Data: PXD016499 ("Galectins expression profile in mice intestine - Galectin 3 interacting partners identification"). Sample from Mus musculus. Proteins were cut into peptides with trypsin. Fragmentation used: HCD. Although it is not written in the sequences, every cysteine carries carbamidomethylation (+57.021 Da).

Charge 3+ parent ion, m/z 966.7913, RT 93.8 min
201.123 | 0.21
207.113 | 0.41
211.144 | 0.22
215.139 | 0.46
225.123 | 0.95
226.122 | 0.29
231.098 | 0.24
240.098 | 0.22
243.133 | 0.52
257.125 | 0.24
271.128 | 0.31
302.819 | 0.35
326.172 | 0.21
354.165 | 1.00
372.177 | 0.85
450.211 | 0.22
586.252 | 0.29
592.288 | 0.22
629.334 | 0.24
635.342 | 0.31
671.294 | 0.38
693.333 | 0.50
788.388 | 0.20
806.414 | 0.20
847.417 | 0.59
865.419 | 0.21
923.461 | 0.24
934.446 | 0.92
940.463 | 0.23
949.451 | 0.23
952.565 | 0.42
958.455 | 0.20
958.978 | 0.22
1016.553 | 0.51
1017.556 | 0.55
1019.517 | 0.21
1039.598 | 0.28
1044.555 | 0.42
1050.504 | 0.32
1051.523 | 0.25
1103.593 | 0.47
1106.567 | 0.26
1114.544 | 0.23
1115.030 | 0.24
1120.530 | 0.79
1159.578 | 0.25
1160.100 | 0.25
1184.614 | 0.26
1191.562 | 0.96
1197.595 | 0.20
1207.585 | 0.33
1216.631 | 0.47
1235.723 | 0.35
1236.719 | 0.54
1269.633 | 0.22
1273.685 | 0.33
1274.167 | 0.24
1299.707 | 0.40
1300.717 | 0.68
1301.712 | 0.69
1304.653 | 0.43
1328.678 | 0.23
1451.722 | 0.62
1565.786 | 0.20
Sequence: [+42.0106]-LDSQNAQGYEWIFIAWSPDHSHVR (35%)
Observed mass: 2897.352 Da
Fragment matches: y5 635.342 | y7 847.417 | y8 934.446 | y9 1120.530 | y10 1191.562 | y11 1304.653 | y12 1451.722 | y15 2+ 940.463 | y17 2+ 1050.504 | y18 2+ 1114.544 | b2 271.128 | b6 671.294 | a2 243.133 | internal-AQG 257.125